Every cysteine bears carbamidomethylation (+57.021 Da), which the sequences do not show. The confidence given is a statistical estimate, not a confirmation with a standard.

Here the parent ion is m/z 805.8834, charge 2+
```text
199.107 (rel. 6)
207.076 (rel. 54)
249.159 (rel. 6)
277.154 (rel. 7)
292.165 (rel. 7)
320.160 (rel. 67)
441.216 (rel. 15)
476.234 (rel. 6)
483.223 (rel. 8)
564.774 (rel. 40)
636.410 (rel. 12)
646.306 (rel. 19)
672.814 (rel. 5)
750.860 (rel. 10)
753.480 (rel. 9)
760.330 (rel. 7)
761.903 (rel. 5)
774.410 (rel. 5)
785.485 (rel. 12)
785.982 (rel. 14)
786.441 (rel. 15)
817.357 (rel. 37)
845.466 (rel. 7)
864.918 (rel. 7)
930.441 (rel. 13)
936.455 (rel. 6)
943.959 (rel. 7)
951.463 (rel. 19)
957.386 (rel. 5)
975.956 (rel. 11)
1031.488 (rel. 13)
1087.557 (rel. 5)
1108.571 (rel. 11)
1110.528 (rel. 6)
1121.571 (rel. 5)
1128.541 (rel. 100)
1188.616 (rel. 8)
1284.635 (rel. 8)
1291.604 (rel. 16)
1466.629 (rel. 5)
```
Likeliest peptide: (carb)-YIYPTIGGFDHER
Confidence in the match: firm, 99%
Intensity explained: 68%
Backbone bonds with an ion: 8 of 12
Neutral mass: 1609.752 Da
Residues whose order the peaks leave open: G8-D10, H11-R13
Annotation: 441.216 y3 | 760.330 y6 | 817.357 y7 | 930.441 y8 | 1031.488 y9 | 1128.541 y10 | 564.774 y10(2+) | 1291.604 y11 | 646.306 y11(2+) | 207.076 b1 | 320.160 b2 | 483.223 b3 | 1110.528 y10-H2O | 292.165 a2 | 199.107 int PT | 249.159 int IY-CO | 277.154 int IY

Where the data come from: This sample is of Homo sapiens origin. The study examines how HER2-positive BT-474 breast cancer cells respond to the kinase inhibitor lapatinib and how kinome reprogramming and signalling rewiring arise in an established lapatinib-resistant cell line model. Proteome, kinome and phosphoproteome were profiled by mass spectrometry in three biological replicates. Proteolysis: trypsin. The fragments were produced by HCD.